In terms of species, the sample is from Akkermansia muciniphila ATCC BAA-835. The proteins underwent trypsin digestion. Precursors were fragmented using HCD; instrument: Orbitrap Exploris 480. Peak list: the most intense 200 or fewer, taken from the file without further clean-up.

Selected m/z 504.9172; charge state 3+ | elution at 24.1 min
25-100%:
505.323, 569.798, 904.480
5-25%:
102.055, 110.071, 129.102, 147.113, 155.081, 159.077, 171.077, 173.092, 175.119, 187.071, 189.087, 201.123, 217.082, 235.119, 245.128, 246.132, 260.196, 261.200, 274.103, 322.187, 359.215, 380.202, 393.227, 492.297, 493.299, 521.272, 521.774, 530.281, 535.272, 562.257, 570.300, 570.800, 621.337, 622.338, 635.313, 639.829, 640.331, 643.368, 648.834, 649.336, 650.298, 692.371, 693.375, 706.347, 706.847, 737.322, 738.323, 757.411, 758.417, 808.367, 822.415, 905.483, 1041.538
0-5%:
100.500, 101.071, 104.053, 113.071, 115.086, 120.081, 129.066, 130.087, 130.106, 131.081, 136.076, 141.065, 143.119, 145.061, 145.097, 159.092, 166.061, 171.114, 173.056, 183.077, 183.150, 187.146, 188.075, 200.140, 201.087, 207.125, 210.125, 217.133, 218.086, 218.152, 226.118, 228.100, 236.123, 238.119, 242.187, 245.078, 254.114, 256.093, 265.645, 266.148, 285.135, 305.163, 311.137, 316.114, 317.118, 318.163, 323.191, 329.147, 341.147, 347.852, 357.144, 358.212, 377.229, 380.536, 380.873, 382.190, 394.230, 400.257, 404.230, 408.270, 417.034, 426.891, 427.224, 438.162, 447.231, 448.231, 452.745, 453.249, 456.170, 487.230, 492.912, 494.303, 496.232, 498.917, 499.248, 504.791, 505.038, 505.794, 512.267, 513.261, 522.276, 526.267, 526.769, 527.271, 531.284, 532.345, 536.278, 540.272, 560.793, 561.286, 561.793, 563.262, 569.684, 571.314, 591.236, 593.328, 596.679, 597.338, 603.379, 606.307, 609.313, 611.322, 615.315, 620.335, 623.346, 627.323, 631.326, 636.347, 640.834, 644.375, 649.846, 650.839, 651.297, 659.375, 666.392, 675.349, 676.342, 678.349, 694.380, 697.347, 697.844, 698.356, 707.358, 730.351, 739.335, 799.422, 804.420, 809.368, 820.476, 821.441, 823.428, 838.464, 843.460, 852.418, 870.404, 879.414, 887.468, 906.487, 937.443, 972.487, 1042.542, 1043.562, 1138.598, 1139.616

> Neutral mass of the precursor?
The neutral mass is 1511.730 Da, from (m/z − 1.00728) × 3.

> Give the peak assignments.
175.119 y1, 322.187 y2, 393.227 y3, 530.281 y4, 265.645 y4++, 643.368 y5, 757.411 y6, 904.480 y7, 452.745 y7++, 1041.538 y8, 521.272 y8++, 1138.598 y9, 569.798 y9++, 648.834 y11++, 706.347 y12++, 217.082 b2, 274.103 b3, 305.163 y2-NH3, 513.261 y4-NH3, 561.286 y9-NH3++, 611.322 y10-H2O++, 639.829 y11-H2O++, 697.347 y12-H2O++, 256.093 b3-H2O, 357.144 b4-H2O, 189.087 a2, 498.917 precursor-H2O+++, 131.081 int(GT-CO), 141.065 int(GT-H2O), 145.061 int(DG-CO), 159.077 int(GT), 173.056 int(DG), 207.125 int(PH-CO), 235.119 int(PH), 285.135 int(HF), 382.190 int(PHF), 496.232 int(PHFN), 609.313 int(PHFNI), 110.071 immonium H, 120.081 immonium F, 218.086 b2 M+1, 236.123 int(PH) M+1, 266.148 y4++ M+1, 323.191 y2 M+1, 394.230 y3 M+1, 453.249 y7++ M+1, 499.248 precursor-H2O+++ M+1, 521.774 y8++ M+1, 522.276 y8++ M+2, 531.284 y4 M+1, 561.793 y9-NH3++ M+1, 570.300 y9++ M+1, 570.800 y9++ M+2, 640.331 y11-H2O++ M+1, 640.834 y11-H2O++ M+2, 644.375 y5 M+1, 649.336 y11++ M+1, 697.844 y12-H2O++ M+1, 706.847 y12++ M+1, 758.417 y6 M+1, 905.483 y7 M+1, 906.487 y7 M+2, 1042.542 y8 M+1

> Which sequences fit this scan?
TDGTPHFNIHAFR, very strong
Likely also present: ADEAEGLFR (2+), giving 187.071 b2, 316.114 b3, 492.297 y4, 621.337 y5, 692.371 y6